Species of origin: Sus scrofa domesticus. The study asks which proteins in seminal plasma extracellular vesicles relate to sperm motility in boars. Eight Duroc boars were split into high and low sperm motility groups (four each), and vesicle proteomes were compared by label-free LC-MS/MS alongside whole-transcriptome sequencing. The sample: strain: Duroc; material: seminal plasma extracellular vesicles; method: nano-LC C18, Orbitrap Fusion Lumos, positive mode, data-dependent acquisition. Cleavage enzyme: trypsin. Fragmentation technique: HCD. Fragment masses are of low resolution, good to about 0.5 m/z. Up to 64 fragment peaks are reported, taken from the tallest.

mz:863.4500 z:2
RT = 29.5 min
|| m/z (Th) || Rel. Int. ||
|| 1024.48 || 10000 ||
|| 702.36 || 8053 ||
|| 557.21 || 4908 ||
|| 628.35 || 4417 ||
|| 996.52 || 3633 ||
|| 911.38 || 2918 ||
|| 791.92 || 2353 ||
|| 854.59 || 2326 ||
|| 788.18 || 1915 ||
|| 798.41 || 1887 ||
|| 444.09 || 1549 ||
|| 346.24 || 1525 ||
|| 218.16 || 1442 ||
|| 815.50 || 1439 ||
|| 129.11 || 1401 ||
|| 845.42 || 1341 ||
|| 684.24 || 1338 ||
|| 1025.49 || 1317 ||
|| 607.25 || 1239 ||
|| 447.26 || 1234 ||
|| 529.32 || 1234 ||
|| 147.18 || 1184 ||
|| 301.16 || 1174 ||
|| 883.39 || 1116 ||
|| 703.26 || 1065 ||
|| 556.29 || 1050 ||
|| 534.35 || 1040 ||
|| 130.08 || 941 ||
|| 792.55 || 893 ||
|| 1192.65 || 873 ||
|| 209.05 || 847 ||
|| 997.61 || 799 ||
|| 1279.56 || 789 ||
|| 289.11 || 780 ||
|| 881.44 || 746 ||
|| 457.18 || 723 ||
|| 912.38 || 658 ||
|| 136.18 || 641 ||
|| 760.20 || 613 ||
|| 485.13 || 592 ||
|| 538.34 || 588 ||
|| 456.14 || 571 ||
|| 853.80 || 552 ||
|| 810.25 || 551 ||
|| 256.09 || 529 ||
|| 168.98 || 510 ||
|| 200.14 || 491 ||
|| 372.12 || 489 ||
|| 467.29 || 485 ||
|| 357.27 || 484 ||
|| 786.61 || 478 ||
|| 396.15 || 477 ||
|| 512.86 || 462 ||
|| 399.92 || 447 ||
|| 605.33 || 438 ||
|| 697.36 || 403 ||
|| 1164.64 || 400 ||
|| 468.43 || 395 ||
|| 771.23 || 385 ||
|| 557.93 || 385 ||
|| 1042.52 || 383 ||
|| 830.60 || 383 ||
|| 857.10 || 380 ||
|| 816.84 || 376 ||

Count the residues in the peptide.
18 residues long.

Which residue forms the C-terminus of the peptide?
Lysine (K)

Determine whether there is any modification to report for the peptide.
Yes. Present: formylation on the N-terminus.

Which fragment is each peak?
b10 (1024.48) | y8 (702.36) | a10 (996.52) | b9 (911.38) | y17++ (791.92) | parent-H2O++ (854.59) | b8 or y9-NH3 (798.41) | y4 (346.24) | y2 (218.16) | y9 (815.50) | y1-H2O (129.11) | b7 (684.24) | b10 M+1 (1025.49) | y5 (447.26) | y1 (147.18) | y8 M+1 (703.26) | b6 (556.29) | y6 (534.35) | b12 (1192.65) | b13 (1279.56) | y3 (289.11) | a5 (457.18) | b9 M+1 (912.38) | b5 (485.13) | b6-H2O (538.34) | y2-H2O (200.14) | b5-H2O (467.29) | b3 (357.27) | b4-H2O (396.15) | y7 (605.33) | a12 (1164.64) | y11 (1042.52)

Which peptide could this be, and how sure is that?
[Formyl]-DGRGAAQNIIPASTGAAK
Reliability: fairly confident

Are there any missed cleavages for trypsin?
1, C-terminal to R3.

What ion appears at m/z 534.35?
The peak at m/z 534.35 comes from y6, that is, the last 6 residues (STGAAK), charge 1+.

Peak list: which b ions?
b3, b5, b6, b7, b9, b10, b12 and b13.